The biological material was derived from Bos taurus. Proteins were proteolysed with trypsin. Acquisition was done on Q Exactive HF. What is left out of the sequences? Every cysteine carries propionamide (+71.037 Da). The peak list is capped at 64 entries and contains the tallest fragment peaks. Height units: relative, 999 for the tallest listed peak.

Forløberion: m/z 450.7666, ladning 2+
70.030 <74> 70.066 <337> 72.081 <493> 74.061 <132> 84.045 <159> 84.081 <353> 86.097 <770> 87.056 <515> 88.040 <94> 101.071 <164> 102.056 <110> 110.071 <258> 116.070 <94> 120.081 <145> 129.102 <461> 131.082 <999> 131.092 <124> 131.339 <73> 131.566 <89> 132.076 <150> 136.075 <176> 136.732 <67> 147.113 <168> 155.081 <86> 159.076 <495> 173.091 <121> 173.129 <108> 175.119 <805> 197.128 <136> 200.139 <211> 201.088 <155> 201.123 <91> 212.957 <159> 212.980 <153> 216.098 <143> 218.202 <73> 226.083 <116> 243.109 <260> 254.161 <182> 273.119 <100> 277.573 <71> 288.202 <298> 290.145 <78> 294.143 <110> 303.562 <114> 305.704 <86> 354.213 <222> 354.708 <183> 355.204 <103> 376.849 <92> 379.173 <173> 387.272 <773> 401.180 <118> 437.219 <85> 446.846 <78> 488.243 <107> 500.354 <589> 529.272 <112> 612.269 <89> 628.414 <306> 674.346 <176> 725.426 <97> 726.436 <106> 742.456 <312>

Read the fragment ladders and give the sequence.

At charge 2+, a precursor m/z of 450.7666 gives a neutral mass of 899.519 Da.

Take water plus a proton (19.018) as the start and read the y series from the C-terminus:
y1 175.119: +156.101 = R
y2 288.202: +113.083 = L/I
y3 387.272: +99.070 = V
y4 500.354: +113.082 = L/I
y5 628.414: +128.060 = Q
y6 742.456: +114.042 = N
Step from the final y ion to the whole peptide (MH+): 158.07 = a gap that could be A + S, or G + T

Beginning at a proton (1.007), read the b ions from the N-terminus:
b2 159.076: +158.069 = a gap that could be A + S, or G + T
b3 273.119: +114.043 = N
b4 401.180: +128.061 = Q

Putting the steps together: (158.069 Da)NQLVLR. This is not a full sequence. Each L may be isoleucine.

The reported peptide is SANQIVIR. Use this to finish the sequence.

SA weighs 158.069, for the gap of 158.069.
Total: 899.519 Da calculated, 899.519 Da from the precursor.

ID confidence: 0.99
Interpreted peaks: imm(V) at 72.081 | imm(Q-NH3) at 84.045 | imm(L/I) at 86.097 | imm(N) at 87.056 | imm(Q) at 101.071 | a2 at 131.082 | b2 at 159.076 | y1 at 175.119 | internal-NQ at 243.109 | b3 at 273.119 | y2 at 288.202 | y3 at 387.272 | b4 at 401.180 | y4 at 500.354 | y5 at 628.414 | y6-NH3 at 725.426 | y6 at 742.456